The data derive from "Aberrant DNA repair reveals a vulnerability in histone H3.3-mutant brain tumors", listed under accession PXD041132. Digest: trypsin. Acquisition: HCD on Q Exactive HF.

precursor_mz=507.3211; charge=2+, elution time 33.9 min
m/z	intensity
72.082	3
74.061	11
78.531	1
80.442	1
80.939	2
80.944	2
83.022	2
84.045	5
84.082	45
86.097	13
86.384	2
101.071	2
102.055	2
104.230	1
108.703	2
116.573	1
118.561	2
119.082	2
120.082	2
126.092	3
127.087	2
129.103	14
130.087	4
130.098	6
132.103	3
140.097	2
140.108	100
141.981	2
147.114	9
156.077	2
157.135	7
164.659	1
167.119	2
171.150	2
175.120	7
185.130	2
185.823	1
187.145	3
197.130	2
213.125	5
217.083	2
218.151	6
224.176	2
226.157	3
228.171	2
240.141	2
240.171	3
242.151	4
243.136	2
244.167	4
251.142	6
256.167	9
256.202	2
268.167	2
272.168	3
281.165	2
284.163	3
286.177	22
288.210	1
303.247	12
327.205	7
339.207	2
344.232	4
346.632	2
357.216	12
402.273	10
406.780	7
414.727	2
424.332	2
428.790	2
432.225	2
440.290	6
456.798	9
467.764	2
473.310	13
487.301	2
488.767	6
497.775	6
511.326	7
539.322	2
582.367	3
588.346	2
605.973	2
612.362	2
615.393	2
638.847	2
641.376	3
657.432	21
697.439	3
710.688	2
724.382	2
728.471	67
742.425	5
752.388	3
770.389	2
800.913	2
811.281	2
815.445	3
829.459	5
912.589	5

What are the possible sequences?
TK(+56.03)AK(+56.03)QVVK
How sure: 0.90

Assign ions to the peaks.
72.082 -> V immonium, 74.061 -> a1, 84.045 -> Q-NH3 immonium, 84.082 -> K-NH3 immonium, 101.071 -> Q immonium, 129.103 -> y1-H2O, 130.087 -> y1-NH3, 147.114 -> y1, 228.171 -> y2-H2O, 268.167 -> b2-H2O, 286.177 -> b2, 327.205 -> int QVV, 339.207 -> b3-H2O, 357.216 -> b3, 440.290 -> int K(+56.03)AK(+56.03), 456.798 -> y7++, 473.310 -> y4, 511.326 -> int K(+56.03)QVV, 657.432 -> y5, 728.471 -> y6, 912.589 -> y7

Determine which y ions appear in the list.
y1, y4, y5, y6 and y7.

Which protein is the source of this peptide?
Formin-2 (FMN2, Q9NZ56), residues 1351 to 1358.

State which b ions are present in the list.
b2 and b3.